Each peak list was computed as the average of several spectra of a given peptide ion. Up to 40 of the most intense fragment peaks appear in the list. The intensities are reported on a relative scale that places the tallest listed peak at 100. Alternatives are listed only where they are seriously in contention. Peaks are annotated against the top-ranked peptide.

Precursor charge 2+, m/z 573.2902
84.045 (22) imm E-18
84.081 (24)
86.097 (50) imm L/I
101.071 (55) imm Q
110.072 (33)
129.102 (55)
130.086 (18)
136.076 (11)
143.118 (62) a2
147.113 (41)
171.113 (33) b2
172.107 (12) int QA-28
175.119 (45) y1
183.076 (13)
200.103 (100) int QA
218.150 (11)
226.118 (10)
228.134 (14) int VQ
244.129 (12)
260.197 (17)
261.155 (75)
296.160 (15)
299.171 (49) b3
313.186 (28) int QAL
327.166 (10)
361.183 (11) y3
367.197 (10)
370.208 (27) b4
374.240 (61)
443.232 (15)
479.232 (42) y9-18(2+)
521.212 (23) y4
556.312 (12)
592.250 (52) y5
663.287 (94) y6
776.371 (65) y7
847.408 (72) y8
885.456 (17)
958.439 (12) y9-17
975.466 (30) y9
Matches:
* AVQALAAC[Carbamidomethyl]GER	near certain
Mods: carbamidomethylation on C8 | Formula: C46H80N16O16S | Bonds covered: 8 of 10

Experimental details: The sample was obtained from Escherichia coli. Fragmented using HCD.